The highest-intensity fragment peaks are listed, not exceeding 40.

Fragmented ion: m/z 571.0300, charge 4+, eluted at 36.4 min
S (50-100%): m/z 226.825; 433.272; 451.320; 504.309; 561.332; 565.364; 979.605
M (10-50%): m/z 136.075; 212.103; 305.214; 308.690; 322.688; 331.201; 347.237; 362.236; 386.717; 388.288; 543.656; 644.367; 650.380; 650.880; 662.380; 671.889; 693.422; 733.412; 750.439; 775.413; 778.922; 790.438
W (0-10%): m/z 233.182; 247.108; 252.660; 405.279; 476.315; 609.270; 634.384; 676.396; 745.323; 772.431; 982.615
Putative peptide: [TMTpro]-GAAGTQYDDSNM[Oxidation]GQNK[TMTpro] (99%)
Modified residues: a TMTpro tag on the N-terminus, oxidation on M12 and a TMTpro tag on K16
Precursor error: -1.3 ppm
Intensity explained: 61%
Bond coverage: 10 of 15
Stretches of unproven order: Y7-M12
Ions assigned: 561.332 is b4, 565.364 is y2, 433.272 is b2, 504.309 is b3, 451.320 is y1, 305.214 is tag ion, 750.439 is y4, 644.367 is b5-H2O, 790.438 is b6, 662.380 is b5, 136.075 is imm(Y), 733.412 is y4-NH3, 362.236 is b1, 693.422 is y3, 405.279 is a2, 476.315 is a3, 634.384 is a5, 676.396 is y3-NH3, 772.431 is b6-H2O

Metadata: Enzymatic digestion was performed using trypsin. The mass spectrometer was Orbitrap Fusion Lumos.